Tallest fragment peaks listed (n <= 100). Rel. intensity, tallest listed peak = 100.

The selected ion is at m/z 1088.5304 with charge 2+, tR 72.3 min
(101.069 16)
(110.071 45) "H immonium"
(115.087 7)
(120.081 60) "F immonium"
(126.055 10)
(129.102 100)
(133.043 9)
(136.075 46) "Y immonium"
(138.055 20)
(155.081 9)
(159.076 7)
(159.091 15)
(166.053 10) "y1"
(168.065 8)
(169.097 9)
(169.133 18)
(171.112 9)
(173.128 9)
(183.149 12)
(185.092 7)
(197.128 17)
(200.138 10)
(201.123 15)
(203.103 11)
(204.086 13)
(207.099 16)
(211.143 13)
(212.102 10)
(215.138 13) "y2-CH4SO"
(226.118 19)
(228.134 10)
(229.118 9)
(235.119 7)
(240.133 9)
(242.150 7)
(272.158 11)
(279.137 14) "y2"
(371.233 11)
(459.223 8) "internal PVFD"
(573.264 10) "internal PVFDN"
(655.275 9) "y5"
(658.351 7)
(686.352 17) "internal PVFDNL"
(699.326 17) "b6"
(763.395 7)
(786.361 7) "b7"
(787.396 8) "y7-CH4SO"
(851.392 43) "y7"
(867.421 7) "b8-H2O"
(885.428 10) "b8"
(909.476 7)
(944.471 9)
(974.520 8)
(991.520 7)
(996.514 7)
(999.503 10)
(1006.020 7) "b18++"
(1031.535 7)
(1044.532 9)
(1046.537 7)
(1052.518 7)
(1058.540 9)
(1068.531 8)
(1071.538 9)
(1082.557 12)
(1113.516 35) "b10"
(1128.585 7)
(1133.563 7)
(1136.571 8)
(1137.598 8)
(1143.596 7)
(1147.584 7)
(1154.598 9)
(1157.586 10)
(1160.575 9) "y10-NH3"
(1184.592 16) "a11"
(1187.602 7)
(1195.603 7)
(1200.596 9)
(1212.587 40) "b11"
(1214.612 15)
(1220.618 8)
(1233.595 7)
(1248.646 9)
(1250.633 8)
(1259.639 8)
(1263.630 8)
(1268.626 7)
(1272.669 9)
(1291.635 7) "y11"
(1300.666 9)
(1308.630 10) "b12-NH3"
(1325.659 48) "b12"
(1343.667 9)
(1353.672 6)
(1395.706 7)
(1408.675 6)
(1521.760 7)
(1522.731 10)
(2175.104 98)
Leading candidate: MGYPHISVNNVLPVFDNLM[Oxidation] (confidence 99%)
Modified residues: oxidation on M19
Molecular formula: C98H150N24O28S2
Error: -1.4 ppm
Share of listed intensity explained: 36%
Neutral mass: 2175.046 Da

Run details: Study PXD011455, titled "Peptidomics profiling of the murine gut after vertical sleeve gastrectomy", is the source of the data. Derived from Mus musculus. Experimental condition: extract: 80% acetonitrile supernatant, HLB solid phase extraction, reduced and alkylated peptides. Note that the peptides were measured with no protease digestion. The measurements were made on Q Exactive.